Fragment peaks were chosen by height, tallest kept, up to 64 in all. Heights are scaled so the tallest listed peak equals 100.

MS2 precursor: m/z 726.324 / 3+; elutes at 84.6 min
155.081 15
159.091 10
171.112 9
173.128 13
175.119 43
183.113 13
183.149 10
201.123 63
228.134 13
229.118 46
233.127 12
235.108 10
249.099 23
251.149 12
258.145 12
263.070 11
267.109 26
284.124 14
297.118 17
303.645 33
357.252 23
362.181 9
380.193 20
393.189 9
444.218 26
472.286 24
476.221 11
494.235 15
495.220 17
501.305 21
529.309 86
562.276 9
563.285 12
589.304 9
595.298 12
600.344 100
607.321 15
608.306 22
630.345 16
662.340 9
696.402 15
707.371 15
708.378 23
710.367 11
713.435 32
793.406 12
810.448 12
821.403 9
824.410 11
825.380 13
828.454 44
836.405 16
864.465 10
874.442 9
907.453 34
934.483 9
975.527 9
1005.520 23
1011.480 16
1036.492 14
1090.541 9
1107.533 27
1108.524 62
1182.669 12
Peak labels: [(175.119, "y1 +R"), (472.286, "y4 +PSI"), (529.309, "y5 +G"), (600.344, "y6 +A"), (713.435, "y7 +I"), (828.454, "y8 +D"), (975.527, "y9 +F"), (1090.541, "y10 +D"), (267.109, "b2 +EH"), (380.193, "b3 +I"), (494.235, "b4 +N"), (607.321, "b5 +L"), (228.134, "y4-NH3 2+"), (696.402, "y7-NH3"), (810.448, "y8-H2O"), (249.099, "b2-H2O"), (362.181, "b3-H2O"), (476.221, "b4-H2O"), (589.304, "b5-H2O")]
Match: EHINLGC[Carbamidomethyl]DM[Oxidation]DFDIAGPSIR at M+1
Confidence: weak, 40%
Could also be: EHIN[Deamidated]LGC[Carbamidomethyl]DM[Oxidation]DFDIAGPSIR, very weak, 15%
Either deamidation, or the instrument picked a heavier isotope.

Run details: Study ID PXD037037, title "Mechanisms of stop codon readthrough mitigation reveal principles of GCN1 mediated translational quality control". Organisms in this study: Caenorhabditis elegans and Homo sapiens. Proteins were subjected to digestion with trypsin. Data were collected with HCD fragmentation on Q Exactive HF.